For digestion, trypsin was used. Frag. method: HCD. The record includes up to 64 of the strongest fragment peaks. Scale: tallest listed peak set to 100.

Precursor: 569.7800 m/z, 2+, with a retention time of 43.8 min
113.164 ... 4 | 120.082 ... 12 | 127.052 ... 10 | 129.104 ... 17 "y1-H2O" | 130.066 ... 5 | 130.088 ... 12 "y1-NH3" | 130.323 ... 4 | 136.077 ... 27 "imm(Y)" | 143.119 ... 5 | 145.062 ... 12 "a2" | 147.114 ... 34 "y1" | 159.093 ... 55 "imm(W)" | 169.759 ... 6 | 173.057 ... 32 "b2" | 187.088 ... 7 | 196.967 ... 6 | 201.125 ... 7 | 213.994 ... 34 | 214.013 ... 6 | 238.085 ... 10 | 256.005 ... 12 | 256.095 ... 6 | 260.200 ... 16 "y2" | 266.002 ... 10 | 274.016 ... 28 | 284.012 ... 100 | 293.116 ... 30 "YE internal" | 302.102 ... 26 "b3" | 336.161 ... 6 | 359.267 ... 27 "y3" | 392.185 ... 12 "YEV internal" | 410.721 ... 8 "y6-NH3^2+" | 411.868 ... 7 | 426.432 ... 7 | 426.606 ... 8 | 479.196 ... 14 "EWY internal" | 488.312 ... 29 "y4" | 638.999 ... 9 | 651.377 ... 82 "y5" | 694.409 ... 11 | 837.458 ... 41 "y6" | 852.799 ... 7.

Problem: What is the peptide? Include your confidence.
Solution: N[Deamidated]GEWYEVLK (firm, 99%)